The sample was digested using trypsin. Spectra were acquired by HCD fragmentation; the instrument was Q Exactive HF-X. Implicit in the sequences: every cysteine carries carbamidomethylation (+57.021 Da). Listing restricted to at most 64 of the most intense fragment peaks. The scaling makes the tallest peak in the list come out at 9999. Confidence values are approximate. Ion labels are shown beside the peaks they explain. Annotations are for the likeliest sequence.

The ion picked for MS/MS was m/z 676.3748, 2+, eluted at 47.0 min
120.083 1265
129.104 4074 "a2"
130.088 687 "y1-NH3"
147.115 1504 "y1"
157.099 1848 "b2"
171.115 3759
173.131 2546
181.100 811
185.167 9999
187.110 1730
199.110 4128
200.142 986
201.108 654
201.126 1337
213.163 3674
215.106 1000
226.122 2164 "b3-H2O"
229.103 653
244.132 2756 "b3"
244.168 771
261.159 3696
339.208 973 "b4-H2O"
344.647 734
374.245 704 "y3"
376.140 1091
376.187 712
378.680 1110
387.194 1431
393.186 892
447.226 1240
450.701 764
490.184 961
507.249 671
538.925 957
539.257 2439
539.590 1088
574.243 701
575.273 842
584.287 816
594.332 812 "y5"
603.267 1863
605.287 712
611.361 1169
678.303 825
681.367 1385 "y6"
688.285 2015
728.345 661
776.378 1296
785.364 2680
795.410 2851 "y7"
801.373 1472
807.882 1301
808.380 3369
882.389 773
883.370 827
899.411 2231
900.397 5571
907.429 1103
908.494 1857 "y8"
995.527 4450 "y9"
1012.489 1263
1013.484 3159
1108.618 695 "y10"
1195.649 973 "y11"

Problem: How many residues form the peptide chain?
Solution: 13 residues.

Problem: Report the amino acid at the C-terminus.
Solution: Lysine (K)

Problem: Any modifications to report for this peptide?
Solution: Nope.

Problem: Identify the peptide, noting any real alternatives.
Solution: GVSLSLNSGYNIK (confident)

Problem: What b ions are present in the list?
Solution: b2 and b3.

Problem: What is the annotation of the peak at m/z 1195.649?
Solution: The signal at m/z 1195.649 is annotated y11: the last 11 residues (SLSLNSGYNIK), charge 1+.

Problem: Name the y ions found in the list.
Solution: y1, y3, y5, y6, y7, y8, y9, y10 and y11.